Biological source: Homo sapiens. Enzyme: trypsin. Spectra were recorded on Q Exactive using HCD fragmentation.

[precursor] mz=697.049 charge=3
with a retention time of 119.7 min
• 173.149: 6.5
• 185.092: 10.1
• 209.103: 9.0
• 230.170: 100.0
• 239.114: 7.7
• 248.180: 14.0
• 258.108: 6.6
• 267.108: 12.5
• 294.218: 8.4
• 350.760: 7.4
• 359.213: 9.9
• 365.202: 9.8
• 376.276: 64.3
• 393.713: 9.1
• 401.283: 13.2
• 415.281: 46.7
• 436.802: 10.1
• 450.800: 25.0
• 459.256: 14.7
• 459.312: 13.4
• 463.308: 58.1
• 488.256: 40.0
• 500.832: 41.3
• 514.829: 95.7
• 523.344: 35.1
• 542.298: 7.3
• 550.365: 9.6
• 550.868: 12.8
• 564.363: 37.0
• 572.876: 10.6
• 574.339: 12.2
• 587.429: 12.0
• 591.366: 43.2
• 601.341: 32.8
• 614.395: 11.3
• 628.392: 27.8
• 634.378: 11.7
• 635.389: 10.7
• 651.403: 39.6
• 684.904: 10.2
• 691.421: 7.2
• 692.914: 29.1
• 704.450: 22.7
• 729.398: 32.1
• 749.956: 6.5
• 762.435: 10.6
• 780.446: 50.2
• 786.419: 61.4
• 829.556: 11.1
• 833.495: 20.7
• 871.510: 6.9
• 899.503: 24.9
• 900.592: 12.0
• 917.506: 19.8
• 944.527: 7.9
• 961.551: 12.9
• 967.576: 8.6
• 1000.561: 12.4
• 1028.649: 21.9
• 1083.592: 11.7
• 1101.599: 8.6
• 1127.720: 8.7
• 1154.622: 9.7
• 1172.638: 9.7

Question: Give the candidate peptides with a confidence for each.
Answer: (+229.16)-EEIQGLTTAHEQFK(+229.16)
P(correct): 0.99
Runners-up: n/a

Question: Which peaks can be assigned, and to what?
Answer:
- 230.170: cleaved tag
- 376.276: y1
- 786.419: b5
- 780.446: y4
- 488.256: b2
- 651.403: y3
- 523.344: y2
- 601.341: b3
- 729.398: b4
- 899.503: b6
- 917.506: y5
- 459.256: y5++
- 1083.592: b8-H2O
- 634.378: y3-NH3
- 762.435: y4-H2O
- 359.213: b1
- 1172.638: b9
- 1154.622: b9-H2O
- 1101.599: b8
- 871.510: a6